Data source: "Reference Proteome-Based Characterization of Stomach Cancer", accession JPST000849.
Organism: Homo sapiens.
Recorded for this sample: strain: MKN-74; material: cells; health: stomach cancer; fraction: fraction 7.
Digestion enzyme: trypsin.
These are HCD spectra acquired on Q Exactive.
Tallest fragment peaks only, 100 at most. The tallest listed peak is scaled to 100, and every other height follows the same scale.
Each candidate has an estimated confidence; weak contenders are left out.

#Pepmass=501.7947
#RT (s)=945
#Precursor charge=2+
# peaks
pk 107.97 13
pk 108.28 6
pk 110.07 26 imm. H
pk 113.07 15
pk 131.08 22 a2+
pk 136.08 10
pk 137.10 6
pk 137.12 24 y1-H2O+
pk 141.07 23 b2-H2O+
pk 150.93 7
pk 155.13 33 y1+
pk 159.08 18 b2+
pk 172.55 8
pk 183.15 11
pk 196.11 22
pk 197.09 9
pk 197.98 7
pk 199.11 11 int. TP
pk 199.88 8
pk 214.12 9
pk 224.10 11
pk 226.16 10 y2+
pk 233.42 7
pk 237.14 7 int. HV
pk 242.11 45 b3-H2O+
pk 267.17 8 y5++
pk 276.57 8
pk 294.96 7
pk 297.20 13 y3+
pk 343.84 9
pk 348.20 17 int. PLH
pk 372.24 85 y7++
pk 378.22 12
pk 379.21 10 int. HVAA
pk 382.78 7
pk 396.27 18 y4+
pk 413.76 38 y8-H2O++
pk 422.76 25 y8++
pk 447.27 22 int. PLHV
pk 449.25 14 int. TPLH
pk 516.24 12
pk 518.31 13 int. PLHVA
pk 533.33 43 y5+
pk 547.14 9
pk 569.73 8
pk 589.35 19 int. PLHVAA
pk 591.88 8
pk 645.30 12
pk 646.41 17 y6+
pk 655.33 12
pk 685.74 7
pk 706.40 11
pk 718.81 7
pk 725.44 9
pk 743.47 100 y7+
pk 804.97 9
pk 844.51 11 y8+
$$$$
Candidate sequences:
* GTTPLHVAAK(+8.01): 99%
Calculated mass: 1001.5749 Da
Precursor mass error: -0.1 ppm
Matched intensity: 69%
Bond coverage: 8 of 9
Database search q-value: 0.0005
From protein: ARF GTPase-activating protein GIT1 (GIT1, Q9Y2X7)
Order not fixed by the main ion series: G1-T2